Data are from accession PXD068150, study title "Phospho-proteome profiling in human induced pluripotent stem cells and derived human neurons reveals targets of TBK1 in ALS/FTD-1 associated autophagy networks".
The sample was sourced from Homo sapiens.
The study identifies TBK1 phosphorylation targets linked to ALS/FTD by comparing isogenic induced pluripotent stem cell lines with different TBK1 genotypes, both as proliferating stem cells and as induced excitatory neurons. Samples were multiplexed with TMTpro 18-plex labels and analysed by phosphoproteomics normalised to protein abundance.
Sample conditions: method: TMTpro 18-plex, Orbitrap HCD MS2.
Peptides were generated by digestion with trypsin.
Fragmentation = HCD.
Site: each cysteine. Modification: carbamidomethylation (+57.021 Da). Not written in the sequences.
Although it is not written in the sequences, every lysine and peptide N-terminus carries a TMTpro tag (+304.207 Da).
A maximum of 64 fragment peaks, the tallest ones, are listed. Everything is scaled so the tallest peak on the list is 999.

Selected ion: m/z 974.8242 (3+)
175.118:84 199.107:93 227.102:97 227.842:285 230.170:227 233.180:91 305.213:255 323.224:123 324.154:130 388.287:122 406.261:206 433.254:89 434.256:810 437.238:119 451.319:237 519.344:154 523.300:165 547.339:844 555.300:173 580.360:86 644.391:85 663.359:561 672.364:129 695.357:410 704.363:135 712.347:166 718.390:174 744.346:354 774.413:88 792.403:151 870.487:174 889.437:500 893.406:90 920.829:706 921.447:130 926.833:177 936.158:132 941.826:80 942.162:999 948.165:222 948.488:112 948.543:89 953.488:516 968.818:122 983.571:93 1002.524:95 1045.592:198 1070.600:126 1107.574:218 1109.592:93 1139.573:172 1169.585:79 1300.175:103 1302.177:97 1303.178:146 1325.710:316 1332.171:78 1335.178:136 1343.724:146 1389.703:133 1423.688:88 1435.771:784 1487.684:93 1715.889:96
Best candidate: ELPPELSHLDPNS[Phospho]PM[Oxidation]REEK [0.99]
Molecular formula: C111[13C]14H203N28[15N]4O43PS | Monoisotopic mass: 2921.4491 Da | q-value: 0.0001 | From protein: Chromatin remodeling regulator CECR2 (CECR2, Q9BXF3) | Location: 410-428 | Organism: Homo sapiens | Measured neutral mass: 2921.451 Da
Fragment annotation:
175.118 84 ?
199.107 93 int. PE-CO
227.102 97 int. PE
227.842 285 ?
230.170 227 ?
233.180 91 ?
305.213 255 tag ion
323.224 123 ?
324.154 130 int. PPE
388.287 122 ?
406.261 206 a1
433.254 89 y4 2+
434.256 810 b1
437.238 119 int. LPPE
451.319 237 y1
519.344 154 a2
523.300 165 y6-CH4SO 2+
547.339 844 b2
555.300 173 y6 2+
580.360 86 y2
644.391 85 b3
663.359 561 ?
672.364 129 ?
695.357 410 y9-H3PO4 2+
704.363 135 ?
712.347 166 y9-CH4SO 2+
718.390 174 b10 2+
744.346 354 y9 2+
774.413 88 ?
792.403 151 ?
870.487 174 b5
889.437 500 ?
893.406 90 ?
920.829 706 ?
921.447 130 ?
926.833 177 ?
936.158 132 ?
941.826 80 ?
942.162 999 parent-H3PO4 3+
948.165 222 ?
948.488 112 ?
948.543 89 y5-CH4SO
953.488 516 parent-CH4SO 3+
968.818 122 parent-H2O 3+
983.571 93 b6
1002.524 95 ?
1045.592 198 y6-CH4SO
1070.600 126 b7
1107.574 218 ?
1109.592 93 y6
1139.573 172 y17-H3PO4 2+
1169.585 79 ?
1300.175 103 ?
1302.177 97 ?
1303.178 146 ?
1325.710 316 ?
1332.171 78 ?
1335.178 136 ?
1343.724 146 ?
1389.703 133 y9-H3PO4
1423.688 88 y9-CH4SO
1435.771 784 b10
1487.684 93 y9
1715.889 96 b13-H3PO4